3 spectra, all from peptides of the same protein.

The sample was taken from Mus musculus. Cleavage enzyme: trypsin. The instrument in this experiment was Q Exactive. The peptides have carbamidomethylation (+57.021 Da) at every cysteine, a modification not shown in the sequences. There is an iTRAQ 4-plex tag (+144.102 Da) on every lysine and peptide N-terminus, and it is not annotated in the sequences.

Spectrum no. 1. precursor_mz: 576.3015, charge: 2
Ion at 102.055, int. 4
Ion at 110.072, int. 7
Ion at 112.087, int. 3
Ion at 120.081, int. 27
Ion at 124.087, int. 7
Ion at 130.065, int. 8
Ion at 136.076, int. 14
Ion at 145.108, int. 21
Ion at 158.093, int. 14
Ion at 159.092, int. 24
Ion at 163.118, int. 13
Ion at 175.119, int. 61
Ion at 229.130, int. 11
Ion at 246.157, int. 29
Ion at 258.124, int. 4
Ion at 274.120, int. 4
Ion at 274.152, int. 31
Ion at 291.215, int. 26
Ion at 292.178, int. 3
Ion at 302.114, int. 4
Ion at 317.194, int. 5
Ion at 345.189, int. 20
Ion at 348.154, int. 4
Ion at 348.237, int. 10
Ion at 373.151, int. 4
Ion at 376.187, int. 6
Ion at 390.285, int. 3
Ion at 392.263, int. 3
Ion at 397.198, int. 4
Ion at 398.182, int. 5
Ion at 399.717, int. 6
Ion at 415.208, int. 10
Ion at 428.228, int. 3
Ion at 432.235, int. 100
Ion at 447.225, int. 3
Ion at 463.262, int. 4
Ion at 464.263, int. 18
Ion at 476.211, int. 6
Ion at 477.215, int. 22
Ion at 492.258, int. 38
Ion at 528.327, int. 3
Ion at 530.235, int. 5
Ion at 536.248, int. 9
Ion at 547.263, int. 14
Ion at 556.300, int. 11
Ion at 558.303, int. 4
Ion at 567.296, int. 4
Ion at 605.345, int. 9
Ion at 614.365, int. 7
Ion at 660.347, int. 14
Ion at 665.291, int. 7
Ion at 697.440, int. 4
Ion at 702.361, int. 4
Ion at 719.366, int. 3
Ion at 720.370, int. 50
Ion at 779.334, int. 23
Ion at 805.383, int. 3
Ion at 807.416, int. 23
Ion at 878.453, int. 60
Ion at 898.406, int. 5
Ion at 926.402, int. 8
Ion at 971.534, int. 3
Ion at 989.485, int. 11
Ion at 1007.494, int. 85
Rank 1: EAFIDWAR
Confidence: very strong
Alternative assignments: n/a
Peak assignments:
- 432.235: y3
- 175.119: y1
- 878.453: y7
- 720.370: b5
- 492.258: b3
- 274.152: b1
- 246.157: y2
- 120.081: F immonium
- 159.092: W immonium
- 807.416: y6
- 145.108: whole tag
- 345.189: b2
- 464.263: a3
- 660.347: y5
- 158.093: y1-NH3
- 547.263: y4
- 229.130: y2-NH3
- 415.208: y3-NH3
- 605.345: b4
- 376.187: int FID
- 530.235: y4-NH3
- 317.194: a2
- 302.114: int DW
- 567.296: prec-H2O^2
- 102.055: E immonium
- 274.120: int DW-CO
- 258.124: int WA
- 702.361: b5-H2O
- 373.151: int DWA
- 112.087: R-NH3 immonium
- 447.225: int AFID

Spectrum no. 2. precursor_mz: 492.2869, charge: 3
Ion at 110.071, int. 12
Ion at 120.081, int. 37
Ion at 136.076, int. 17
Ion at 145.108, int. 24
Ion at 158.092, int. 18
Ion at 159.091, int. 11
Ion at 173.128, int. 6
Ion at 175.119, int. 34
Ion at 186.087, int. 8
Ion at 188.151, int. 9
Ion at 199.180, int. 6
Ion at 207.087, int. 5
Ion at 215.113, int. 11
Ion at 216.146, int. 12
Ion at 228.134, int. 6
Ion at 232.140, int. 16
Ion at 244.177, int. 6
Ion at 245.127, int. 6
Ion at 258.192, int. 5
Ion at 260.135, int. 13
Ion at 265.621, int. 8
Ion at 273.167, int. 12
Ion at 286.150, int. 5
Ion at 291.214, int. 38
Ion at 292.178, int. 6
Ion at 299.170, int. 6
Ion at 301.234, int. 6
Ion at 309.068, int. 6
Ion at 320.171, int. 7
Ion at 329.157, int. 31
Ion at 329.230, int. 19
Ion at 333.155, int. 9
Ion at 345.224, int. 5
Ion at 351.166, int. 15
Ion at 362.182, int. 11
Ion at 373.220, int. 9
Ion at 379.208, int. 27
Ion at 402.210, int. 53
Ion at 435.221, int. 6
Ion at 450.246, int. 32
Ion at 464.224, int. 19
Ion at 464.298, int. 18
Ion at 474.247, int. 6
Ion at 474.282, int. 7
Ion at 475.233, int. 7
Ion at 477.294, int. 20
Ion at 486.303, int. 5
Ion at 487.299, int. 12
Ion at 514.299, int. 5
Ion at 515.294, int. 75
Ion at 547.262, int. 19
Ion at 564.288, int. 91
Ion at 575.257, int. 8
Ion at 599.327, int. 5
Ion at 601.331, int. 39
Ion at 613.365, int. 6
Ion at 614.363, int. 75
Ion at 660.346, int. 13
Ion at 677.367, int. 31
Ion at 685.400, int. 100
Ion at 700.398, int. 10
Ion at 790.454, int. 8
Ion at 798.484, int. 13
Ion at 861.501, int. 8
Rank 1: QEIVALLNAFGR
Confidence: very strong
Alternative assignments: n/a
Peak assignments:
- 685.400: b5
- 564.288: y5
- 614.363: b4
- 515.294: b3
- 402.210: b2
- 120.081: F immonium
- 175.119: y1
- 450.246: y4
- 677.367: y6
- 379.208: y3
- 145.108: whole tag
- 547.262: y5-NH3
- 158.092: y1-NH3
- 232.140: y2
- 660.346: y6-NH3
- 798.484: b6
- 487.299: a3
- 273.167: b1
- 362.182: y3-NH3
- 215.113: y2-NH3
- 333.155: int NAF
- 790.454: y7
- 861.501: y8
- 186.087: int NA
- 299.170: int LNA
- 228.134: int LN

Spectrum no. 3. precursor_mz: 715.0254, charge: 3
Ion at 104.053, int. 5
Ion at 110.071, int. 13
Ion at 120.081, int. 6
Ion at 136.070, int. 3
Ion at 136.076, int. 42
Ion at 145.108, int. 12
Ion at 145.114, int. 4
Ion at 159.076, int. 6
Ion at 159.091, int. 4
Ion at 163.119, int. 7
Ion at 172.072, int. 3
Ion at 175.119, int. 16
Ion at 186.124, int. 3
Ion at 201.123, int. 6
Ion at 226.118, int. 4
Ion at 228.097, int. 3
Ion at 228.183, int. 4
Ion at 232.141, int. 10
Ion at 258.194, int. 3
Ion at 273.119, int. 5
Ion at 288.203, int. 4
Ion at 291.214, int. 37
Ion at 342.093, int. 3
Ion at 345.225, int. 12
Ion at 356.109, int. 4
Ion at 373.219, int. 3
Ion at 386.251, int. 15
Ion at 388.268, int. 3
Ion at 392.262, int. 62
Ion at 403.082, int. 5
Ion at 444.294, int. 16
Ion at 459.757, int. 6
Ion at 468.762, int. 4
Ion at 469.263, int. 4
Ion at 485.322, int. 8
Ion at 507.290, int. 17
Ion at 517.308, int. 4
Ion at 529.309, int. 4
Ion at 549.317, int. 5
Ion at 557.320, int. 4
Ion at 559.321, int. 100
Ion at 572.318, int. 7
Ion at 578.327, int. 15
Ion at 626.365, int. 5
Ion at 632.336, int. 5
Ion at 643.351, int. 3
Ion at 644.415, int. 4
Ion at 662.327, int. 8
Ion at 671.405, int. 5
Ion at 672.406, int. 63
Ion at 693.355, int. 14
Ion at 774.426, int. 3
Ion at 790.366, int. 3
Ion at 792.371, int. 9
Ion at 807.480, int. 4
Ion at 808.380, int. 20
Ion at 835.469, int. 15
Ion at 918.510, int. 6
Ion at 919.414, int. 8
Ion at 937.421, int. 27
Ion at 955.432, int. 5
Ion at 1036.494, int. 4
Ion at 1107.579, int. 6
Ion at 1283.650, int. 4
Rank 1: SIVDLYTGNVEDDADTK
Confidence: very strong
Alternative assignments: n/a
Peak assignments:
- 559.321: b4
- 672.406: b5
- 392.262: y2
- 136.076: Y immonium
- 291.214: y1
- 937.421: y7
- 808.380: y6
- 507.290: y3
- 444.294: b3
- 578.327: y4
- 835.469: b6
- 693.355: y5
- 345.225: b2
- 145.108: whole tag
- 232.141: b1
- 919.414: y7-H2O
- 159.076: int TG
- 918.510: b7-H2O
- 1107.579: b9
- 273.119: int TGN
- 1036.494: y8
- 644.415: a5
- 172.072: int GN
- 790.366: y6-H2O

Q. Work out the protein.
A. ERO1-like protein beta (Ero1b, Q8R2E9).

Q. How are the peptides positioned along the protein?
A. EAFIDWAR (149-156), SIVDLYTGNVEDDADTK (324-340), QEIVALLNAFGR (437-448).

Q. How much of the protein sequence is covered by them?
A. Coverage by residue: 37 of 467 (8%).